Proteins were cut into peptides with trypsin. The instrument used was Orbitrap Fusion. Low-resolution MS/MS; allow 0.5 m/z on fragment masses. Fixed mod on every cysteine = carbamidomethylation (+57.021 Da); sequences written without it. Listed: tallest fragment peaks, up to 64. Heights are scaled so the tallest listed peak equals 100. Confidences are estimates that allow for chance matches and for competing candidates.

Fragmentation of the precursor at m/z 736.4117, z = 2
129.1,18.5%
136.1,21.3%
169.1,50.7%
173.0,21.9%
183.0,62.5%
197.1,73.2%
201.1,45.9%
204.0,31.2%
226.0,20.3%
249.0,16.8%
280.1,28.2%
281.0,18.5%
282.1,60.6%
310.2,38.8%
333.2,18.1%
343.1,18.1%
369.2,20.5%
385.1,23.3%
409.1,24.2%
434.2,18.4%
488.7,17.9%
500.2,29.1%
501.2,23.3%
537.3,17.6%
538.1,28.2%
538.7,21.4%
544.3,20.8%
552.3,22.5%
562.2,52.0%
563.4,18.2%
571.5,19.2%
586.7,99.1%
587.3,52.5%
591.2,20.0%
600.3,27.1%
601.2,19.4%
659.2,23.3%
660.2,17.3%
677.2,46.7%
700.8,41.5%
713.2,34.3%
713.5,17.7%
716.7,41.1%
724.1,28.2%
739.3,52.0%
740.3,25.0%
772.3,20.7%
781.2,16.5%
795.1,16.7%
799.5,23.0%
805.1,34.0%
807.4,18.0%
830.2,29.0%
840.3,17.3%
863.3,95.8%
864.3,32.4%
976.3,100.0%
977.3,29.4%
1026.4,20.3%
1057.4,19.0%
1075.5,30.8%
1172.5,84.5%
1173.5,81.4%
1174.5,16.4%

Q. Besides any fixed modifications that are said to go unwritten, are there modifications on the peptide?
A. No reportable modification.

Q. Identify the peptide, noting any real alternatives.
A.
* VTVPVLWDKTEGK | 99%

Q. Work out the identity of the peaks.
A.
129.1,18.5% [y1-18]
136.1,21.3% [unknown]
169.1,50.7% [unknown]
173.0,21.9% [a2]
183.0,62.5% [b2-18]
197.1,73.2% [unknown]
201.1,45.9% [b2]
204.0,31.2% [y2]
226.0,20.3% [unknown]
249.0,16.8% [unknown]
280.1,28.2% [unknown]
281.0,18.5% [unknown]
282.1,60.6% [b3-18]
310.2,38.8% [unknown]
333.2,18.1% [y3]
343.1,18.1% [unknown]
369.2,20.5% [a4]
385.1,23.3% [unknown]
409.1,24.2% [unknown]
434.2,18.4% [y4]
488.7,17.9% [y8^2+]
500.2,29.1% [unknown]
501.2,23.3% [unknown]
537.3,17.6% [unknown]
538.1,28.2% [y9^2+]
538.7,21.4% [unknown]
544.3,20.8% [y5-18]
552.3,22.5% [unknown]
562.2,52.0% [y5]
563.4,18.2% [y5 M+1]
571.5,19.2% [unknown]
586.7,99.1% [y10^2+]
587.3,52.5% [unknown]
591.2,20.0% [b6-18]
600.3,27.1% [unknown]
601.2,19.4% [unknown]
659.2,23.3% [y6-18]
660.2,17.3% [unknown]
677.2,46.7% [y6]
700.8,41.5% [unknown]
713.2,34.3% [unknown]
713.5,17.7% [unknown]
716.7,41.1% [unknown]
724.1,28.2% [unknown]
739.3,52.0% [unknown]
740.3,25.0% [unknown]
772.3,20.7% [unknown]
781.2,16.5% [unknown]
795.1,16.7% [unknown]
799.5,23.0% [unknown]
805.1,34.0% [unknown]
807.4,18.0% [unknown]
830.2,29.0% [unknown]
840.3,17.3% [unknown]
863.3,95.8% [y7]
864.3,32.4% [y7 M+1]
976.3,100.0% [y8]
977.3,29.4% [y8 M+1]
1026.4,20.3% [unknown]
1057.4,19.0% [y9-18]
1075.5,30.8% [y9]
1172.5,84.5% [y10]
1173.5,81.4% [unknown]
1174.5,16.4% [unknown]

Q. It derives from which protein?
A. Glutathione S-transferase-like (Tery_4511, Q10W78), residues 125 to 137.

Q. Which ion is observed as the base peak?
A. Peak at m/z 976.3, assigned y8: the last 8 residues (LWDKTEGK), charge 1+.